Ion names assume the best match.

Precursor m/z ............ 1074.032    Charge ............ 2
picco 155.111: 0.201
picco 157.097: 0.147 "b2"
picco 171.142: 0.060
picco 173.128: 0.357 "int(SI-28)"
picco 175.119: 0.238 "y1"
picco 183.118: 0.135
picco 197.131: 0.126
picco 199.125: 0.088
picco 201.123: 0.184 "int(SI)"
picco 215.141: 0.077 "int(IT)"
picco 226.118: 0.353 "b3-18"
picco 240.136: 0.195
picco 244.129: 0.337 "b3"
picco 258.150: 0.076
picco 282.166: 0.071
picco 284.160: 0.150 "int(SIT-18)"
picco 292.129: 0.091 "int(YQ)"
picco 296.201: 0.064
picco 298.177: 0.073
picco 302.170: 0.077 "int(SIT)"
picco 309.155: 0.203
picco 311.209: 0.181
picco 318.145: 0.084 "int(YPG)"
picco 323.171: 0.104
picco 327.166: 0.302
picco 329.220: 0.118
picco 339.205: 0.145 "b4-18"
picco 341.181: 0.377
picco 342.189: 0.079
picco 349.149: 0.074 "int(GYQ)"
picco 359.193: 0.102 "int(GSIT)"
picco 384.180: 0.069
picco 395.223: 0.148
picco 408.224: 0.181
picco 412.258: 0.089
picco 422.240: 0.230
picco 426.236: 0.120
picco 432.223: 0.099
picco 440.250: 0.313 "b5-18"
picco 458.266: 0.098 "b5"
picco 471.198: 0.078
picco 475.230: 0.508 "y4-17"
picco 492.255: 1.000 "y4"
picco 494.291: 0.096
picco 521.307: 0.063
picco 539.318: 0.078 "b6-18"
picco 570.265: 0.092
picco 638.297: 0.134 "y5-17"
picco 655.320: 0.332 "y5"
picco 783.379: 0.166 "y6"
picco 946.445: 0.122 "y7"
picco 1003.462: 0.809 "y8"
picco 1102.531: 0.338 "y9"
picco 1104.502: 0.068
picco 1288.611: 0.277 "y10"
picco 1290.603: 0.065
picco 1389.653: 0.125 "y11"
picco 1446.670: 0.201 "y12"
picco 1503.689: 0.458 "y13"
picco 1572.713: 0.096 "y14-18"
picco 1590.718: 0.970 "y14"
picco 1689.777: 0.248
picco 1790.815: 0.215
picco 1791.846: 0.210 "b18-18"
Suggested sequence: VGSITVSGGTWVGYQYPGYR (confidence 99%)
Modified residues: none | Molecular formula: C99H143N25O29 | Intensity explained: 67% | Cleavages seen: 15 of 19 | Neutral mass: 2146.049 Da | Order taken from the database: V1-G2, I4-T5, P17-Y19

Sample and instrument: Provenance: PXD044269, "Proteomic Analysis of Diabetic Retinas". Sample: Mus musculus. Sample details: strain: C57BL/6J; material: retina; extract: global proteome (no glycan enrichment). Proteins were proteolysed with trypsin. Instrument for these spectra: LTQ Orbitrap Velos.